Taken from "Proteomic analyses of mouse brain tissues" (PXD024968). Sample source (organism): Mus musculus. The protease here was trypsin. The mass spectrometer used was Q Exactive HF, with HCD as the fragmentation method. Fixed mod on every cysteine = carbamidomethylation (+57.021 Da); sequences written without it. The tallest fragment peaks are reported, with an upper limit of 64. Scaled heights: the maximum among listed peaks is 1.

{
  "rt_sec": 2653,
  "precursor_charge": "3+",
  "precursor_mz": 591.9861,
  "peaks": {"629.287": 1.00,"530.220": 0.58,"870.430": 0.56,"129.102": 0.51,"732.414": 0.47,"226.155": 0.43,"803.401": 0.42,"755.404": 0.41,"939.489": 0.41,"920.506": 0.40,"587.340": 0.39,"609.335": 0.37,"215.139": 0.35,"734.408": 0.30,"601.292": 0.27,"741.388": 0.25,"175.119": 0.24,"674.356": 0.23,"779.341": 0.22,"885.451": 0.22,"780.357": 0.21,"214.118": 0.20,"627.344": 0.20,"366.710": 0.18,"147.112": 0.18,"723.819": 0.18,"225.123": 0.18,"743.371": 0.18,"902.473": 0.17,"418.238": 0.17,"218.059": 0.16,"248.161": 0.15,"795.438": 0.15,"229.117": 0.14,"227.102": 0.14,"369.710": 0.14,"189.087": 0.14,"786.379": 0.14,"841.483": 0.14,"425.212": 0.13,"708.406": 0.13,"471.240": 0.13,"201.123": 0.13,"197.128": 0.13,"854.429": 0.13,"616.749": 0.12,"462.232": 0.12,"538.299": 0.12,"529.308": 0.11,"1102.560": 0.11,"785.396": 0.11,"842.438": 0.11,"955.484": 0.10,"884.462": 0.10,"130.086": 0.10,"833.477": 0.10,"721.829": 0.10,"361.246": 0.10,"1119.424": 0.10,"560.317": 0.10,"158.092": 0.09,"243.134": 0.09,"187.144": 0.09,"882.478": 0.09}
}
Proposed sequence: RDEEVPKSVFPELTK (near certain)
PTMs: none | Chemical formula: C79H128N20O26 | Mass error: +3.2 ppm | Share of listed intensity explained: 32% | Bonds covered: 9 of 14 | From protein: Titin (Ttn, A2ASS6) | Residues: 34265-34279 | Protein's organism: Mus musculus | Neutral mass: 1772.936 Da
Labelled peaks: 129.102: y1-H2O, 130.086: y1-NH3, 147.112: y1, 248.161: y2, 361.246: y3, 462.232: b8-H2O²⁺, 471.240: b8²⁺, 530.220: b4, 587.340: y5, 601.292: a5, 629.287: b5, 734.408: y6, 833.477: y7, 854.429: b7, 920.506: y8
Looks chimeric with: VRELENEVENEQKR, 3+, precursor 591.30. Ions: 175.119: y1, 560.317: y4, 627.344: b5, 674.356: y5, 741.388: b6, 803.401: y6, 870.430: b7, 902.473: y7